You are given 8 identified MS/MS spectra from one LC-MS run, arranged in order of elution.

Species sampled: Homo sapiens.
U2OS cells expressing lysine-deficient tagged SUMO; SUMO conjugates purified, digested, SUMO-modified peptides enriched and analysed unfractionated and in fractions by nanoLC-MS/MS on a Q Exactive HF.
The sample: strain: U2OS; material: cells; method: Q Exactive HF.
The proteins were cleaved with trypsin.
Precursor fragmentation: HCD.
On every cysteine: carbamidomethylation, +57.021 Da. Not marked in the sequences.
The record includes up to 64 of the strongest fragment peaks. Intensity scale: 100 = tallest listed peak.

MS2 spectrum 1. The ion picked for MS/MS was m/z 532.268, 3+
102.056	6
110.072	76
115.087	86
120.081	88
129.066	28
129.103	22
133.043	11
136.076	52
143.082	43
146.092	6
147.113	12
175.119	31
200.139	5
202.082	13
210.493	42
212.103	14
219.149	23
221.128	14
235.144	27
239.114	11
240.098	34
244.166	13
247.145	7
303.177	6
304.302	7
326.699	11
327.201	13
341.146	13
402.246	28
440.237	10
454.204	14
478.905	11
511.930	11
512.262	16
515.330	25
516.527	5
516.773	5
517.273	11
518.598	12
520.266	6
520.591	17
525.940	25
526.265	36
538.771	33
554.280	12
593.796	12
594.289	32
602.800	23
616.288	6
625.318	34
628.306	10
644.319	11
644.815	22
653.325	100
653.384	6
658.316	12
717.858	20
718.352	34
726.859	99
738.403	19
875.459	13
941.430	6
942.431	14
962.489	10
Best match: (carb)-VFTQNSHLANHQR, 99%
Fragment ions: y1 = 175.119, y2 = 303.177, y3 = 440.237, y4 = 554.280, y5 = 625.318, y6 = 738.403, y7 = 875.459, y8 = 962.489, y9^2 = 538.771, y10^2 = 602.800, y11^2 = 653.325, y12^2 = 726.859, b1 = 143.082, y10-H2O^2 = 593.796, y10-NH3^2 = 594.289, y11-H2O^2 = 644.319, y11-NH3^2 = 644.815, y12-H2O^2 = 717.858, y12-NH3^2 = 718.352, a1 = 115.087, precursor-H2O^3 = 526.265, NS internal = 202.082, H immonium = 110.072, F immonium = 120.081

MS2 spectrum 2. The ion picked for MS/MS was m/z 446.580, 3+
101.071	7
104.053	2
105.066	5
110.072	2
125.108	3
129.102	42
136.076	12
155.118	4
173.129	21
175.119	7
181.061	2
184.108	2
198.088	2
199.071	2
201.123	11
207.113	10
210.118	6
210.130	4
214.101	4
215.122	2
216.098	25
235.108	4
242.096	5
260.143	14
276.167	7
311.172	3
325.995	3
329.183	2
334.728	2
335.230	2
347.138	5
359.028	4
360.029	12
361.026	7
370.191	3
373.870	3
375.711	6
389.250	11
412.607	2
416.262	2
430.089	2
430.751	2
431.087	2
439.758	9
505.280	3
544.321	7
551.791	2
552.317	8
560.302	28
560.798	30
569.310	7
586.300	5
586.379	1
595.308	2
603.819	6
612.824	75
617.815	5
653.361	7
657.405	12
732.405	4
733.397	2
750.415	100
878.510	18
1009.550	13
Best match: LSQMKPTYLTR, 99%
From protein: Kelch-like protein 11 (KLHL11, Q9NVR0)
Location: 294-304
Fragment ions: y1 = 175.119, y2 = 276.167, y3 = 389.250, y4 = 552.317, y5 = 653.361, y6 = 750.415, y6^2 = 375.711, y7 = 878.510, y7^2 = 439.758, y8 = 1009.550, y8^2 = 505.280, y9^2 = 569.310, y10^2 = 612.824, b2 = 201.123, b3 = 329.183, y6-H2O = 732.405, y7-H2O^2 = 430.751, y9-H2O^2 = 560.302, y9-NH3^2 = 560.798, y10-H2O^2 = 603.819, b3-H2O = 311.172, a2 = 173.129, SQ-H2O internal = 198.088, SQ internal = 216.098, MK internal = 260.143, SQM internal = 347.138, Q immonium = 101.071, M immonium = 104.053, Y immonium = 136.076

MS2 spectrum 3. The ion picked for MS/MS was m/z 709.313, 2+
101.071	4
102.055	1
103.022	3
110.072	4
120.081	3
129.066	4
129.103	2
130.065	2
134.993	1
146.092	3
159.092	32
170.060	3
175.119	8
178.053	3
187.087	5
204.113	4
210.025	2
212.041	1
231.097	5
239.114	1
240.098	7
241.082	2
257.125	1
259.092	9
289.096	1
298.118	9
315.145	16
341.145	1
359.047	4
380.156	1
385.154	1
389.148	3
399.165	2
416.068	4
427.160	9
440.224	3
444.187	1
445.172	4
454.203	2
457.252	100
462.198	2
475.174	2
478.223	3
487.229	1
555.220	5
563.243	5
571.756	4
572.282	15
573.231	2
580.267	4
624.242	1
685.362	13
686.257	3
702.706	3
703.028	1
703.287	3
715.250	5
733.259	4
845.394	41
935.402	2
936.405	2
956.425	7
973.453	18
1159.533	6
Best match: EEWQCLDPGQR, 99%
From protein: Zinc finger protein 7 (ZNF7, P17097)
Location: 16-26
Fragment ions: y1 = 175.119, y4 = 457.252, y5 = 572.282, y6 = 685.362, y7 = 845.394, y8 = 973.453, y8^2 = 487.229, y9 = 1159.533, y9^2 = 580.267, b2 = 259.092, b3 = 445.172, b4 = 573.231, b5 = 733.259, y4-NH3 = 440.224, y8-NH3 = 956.425, y8-H2O^2 = 478.223, y9-NH3^2 = 571.756, b2-H2O = 241.082, b3-H2O = 427.160, b4-H2O = 555.220, b5-H2O = 715.250, a1 = 102.055, a2 = 231.097, QC internal = 289.096, WQ internal = 315.145, CLD internal = 389.148, EWQ internal = 444.187, WQC internal = 475.174, Q immonium = 101.071, W immonium = 159.092

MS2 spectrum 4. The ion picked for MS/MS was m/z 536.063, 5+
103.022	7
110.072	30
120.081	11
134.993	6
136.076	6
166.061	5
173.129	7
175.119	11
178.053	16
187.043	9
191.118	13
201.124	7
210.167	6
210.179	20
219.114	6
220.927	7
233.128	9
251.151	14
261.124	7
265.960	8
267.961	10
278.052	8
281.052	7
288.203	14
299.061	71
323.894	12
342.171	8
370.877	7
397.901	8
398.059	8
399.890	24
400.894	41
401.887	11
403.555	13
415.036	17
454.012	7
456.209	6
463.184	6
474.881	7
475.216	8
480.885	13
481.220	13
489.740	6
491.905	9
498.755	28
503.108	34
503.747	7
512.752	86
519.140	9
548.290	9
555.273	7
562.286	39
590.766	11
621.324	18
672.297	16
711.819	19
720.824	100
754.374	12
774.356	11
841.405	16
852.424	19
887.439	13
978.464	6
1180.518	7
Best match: IHSSHPDIHVIPYSDHSSYSELR, 99%
From protein: 5' exonuclease Apollo (DCLRE1B, Q9H816)
Location: 261-283
Fragment ions: y1 = 175.119, y2 = 288.203, y6 = 754.374, y7 = 841.405, y8 = 978.464, y8^2 = 489.740, y10 = 1180.518, y10^2 = 590.766, y11^2 = 672.297, y12^2 = 720.824, y12^3 = 480.885, b2 = 251.151, b7 = 774.356, b8 = 887.439, b9^2 = 512.752, b9^3 = 342.171, b10^2 = 562.286, y8-NH3^2 = 481.220, y12-H2O^2 = 711.819, b9-H2O^2 = 503.747, PY-CO internal = 233.128, PY internal = 261.124, PYSD internal = 463.184, H immonium = 110.072, Y immonium = 136.076

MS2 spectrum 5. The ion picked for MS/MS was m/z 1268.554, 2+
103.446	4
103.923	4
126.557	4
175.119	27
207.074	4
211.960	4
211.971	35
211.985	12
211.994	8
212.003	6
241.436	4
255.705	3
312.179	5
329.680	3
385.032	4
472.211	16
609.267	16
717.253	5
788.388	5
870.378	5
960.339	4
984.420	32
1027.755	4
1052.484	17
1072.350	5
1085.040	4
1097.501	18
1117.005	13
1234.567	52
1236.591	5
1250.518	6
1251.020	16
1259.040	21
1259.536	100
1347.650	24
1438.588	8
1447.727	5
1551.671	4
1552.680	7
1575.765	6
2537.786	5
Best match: (carb)-MEEGNNNEEVIHLNNFHCHR, 99%
Fragment ions: y1 = 175.119, y2 = 312.179, y3 = 472.211, y4 = 609.267, y6 = 870.378, y7 = 984.420, y8 = 1097.501, y9 = 1234.567, y10 = 1347.650, y12 = 1575.765, y12^2 = 788.388, y17^2 = 1052.484, y18^2 = 1117.005, b13 = 1552.680, precursor-H2O^2 = 1259.536

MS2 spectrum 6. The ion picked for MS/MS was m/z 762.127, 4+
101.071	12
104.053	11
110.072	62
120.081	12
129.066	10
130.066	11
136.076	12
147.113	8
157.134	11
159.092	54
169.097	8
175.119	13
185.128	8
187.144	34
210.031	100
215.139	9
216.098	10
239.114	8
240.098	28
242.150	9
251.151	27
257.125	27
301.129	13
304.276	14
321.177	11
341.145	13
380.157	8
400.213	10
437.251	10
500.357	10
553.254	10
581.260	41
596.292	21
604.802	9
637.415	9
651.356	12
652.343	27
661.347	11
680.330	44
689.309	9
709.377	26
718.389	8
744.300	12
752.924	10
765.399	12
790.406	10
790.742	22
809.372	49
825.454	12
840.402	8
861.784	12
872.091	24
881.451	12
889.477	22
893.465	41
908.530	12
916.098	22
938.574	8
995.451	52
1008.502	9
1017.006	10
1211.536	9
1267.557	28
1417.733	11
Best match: NETKHLSVGKDIIQNTGSQWEVMESSK, 90%
From protein: Zinc finger protein 529 (ZNF529, Q6P280)
Location: 84-110
Fragment ions: y1 = 147.113, y3 = 321.177, y5 = 581.260, y6 = 680.330, y7 = 809.372, y8 = 995.451, y11 = 1267.557, y9-H2O^2 = 553.254, a2 = 216.098, HLSV internal = 437.251, Q immonium = 101.071, M immonium = 104.053, H immonium = 110.072, W immonium = 159.092

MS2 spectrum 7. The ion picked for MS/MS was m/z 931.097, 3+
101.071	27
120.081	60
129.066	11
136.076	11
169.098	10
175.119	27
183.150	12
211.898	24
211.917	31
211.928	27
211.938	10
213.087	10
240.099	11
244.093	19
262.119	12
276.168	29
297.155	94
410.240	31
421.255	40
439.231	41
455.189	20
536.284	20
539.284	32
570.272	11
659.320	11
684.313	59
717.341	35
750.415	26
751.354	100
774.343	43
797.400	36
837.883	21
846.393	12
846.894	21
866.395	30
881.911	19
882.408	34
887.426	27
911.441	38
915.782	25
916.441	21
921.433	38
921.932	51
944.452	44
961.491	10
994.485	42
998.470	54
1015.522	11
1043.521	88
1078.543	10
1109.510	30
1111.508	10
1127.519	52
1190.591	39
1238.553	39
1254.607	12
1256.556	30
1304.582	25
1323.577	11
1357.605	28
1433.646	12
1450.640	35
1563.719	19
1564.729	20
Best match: MRELEDLGVFNETEESNLNMYTR picked at isotope +1, 90%
From protein: ATPase family AAA domain-containing protein 2 (ATAD2, Q6PL18)
Location: 199-221
Fragment ions: y1 = 175.119, y2 = 276.168, y3 = 439.231, y4 = 570.272, y5 = 684.313, y6 = 797.400, y7 = 911.441, y8 = 998.470, y9 = 1127.519, y10 = 1256.556, y11 = 1357.605, b5 = 659.320, b6 = 774.343, b7 = 887.426, b8 = 944.452, b9 = 1043.521, b10 = 1190.591, b12^2 = 717.341, y9-H2O = 1109.510, y10-H2O = 1238.553, a9 = 1015.522, NE internal = 244.093, FN internal = 262.119, F immonium = 120.081, Y immonium = 136.076

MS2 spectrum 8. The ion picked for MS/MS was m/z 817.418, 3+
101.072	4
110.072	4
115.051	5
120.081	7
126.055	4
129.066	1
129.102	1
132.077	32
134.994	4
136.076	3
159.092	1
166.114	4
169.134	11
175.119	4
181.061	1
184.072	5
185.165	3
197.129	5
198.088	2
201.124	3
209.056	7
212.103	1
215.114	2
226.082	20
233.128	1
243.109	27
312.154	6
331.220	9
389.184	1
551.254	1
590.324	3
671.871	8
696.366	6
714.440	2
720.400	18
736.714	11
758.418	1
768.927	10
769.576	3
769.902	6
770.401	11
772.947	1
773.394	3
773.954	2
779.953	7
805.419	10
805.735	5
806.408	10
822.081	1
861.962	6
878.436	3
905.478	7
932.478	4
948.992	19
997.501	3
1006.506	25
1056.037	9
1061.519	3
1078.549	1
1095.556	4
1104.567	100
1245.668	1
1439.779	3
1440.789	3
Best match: NQPVDSSLAFPWTFPFGIDRR, 99%
From protein: Zinc finger and BTB domain-containing protein 44 (ZBTB44, Q8NCP5)
Location: 219-239
Fragment ions: y1 = 175.119, y2 = 331.220, y2^2 = 166.114, y11^2 = 696.366, y12^2 = 769.902, y13^2 = 805.419, y14^2 = 861.962, y15^2 = 905.478, y16^2 = 948.992, y17^2 = 1006.506, y18^2 = 1056.037, y19^2 = 1104.567, y19^3 = 736.714, b2 = 243.109, y17-H2O^2 = 997.501, y19-H2O^2 = 1095.556, b2-NH3 = 226.082, a2 = 215.114, PV-CO internal = 169.134, PV internal = 197.129, SL internal = 201.124, PVD internal = 312.154, Q immonium = 101.072, F immonium = 120.081, W immonium = 159.092, y12^2 iso1 = 770.401